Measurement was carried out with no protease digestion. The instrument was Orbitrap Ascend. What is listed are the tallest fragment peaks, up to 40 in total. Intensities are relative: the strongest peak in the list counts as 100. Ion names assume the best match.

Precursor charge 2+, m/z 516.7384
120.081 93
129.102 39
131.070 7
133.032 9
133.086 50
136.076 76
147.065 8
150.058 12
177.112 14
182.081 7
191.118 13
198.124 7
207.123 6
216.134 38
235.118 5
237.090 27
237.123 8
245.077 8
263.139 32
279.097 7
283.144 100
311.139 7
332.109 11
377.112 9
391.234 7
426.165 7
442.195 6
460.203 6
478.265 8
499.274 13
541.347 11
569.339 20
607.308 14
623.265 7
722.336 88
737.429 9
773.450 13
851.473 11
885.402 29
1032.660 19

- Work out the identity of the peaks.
  120.081: Imm-F
136.076: Imm-Y
198.124: int SK-H2O
216.134: int SK
245.077: int DE
263.139: y2
279.097: int YD
283.144: a2
311.139: b2
332.109: int DES
391.234: y3
426.165: b3
460.203: int DESK
478.265: y4
607.308: y5
722.336: y6
885.402: y7

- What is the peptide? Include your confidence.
  FYDESKPF [0.99]